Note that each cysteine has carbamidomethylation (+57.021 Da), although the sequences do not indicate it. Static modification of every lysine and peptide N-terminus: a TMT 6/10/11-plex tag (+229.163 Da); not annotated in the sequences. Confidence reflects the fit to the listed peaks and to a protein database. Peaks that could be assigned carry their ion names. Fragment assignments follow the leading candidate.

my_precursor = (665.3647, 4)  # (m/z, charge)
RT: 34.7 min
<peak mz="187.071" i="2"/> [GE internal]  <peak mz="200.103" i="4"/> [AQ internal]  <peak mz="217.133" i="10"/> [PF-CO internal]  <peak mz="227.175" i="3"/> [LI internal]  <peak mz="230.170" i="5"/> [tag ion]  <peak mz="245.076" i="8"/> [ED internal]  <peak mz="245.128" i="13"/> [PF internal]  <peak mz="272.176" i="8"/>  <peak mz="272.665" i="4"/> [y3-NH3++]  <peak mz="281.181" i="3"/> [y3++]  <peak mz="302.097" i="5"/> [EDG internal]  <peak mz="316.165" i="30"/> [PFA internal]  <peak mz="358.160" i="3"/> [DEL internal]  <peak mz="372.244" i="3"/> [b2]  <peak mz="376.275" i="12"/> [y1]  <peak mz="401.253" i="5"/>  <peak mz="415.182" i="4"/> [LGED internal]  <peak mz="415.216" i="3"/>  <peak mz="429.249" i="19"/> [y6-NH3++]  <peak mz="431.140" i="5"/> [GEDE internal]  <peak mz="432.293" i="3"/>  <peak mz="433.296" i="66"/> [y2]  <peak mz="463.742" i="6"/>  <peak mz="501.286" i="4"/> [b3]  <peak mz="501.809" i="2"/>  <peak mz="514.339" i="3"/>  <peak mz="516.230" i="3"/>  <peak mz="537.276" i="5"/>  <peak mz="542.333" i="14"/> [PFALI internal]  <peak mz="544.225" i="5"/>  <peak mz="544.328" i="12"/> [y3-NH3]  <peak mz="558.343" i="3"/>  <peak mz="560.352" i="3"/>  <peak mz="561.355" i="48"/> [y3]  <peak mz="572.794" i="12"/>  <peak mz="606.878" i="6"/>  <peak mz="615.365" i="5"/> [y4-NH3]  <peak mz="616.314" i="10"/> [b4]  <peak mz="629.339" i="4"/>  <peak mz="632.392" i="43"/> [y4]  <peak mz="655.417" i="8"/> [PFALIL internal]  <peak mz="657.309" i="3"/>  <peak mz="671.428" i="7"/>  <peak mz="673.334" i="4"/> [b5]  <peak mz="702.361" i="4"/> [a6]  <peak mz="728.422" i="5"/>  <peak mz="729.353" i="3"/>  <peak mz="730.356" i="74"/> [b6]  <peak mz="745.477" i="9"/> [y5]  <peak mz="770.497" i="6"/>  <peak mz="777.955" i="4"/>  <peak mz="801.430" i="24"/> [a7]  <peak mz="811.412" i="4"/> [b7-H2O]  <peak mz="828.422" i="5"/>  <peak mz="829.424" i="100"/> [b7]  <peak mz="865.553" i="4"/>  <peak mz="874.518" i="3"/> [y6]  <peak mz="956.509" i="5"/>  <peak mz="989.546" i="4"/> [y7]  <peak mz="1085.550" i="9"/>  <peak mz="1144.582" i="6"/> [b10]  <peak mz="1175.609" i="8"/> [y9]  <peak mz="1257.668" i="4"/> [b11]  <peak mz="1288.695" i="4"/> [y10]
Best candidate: AAEDGGVPFALILGEDELAQGK
Match probability: 99%
Modifications: only the fixed ones
Cleavages seen: 17 of 21
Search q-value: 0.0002
Protein match: Histidine--tRNA ligase, mitochondrial (CTHT_0057790, G0SCM8)
Residues: 433-454

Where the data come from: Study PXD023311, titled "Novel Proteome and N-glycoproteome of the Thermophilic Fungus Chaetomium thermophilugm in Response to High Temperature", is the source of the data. The sample derives from Thermochaetoides thermophila. Peptides were generated by digestion with trypsin. The peptide ions were fragmented by HCD; the mass spectrometer was Q Exactive Plus.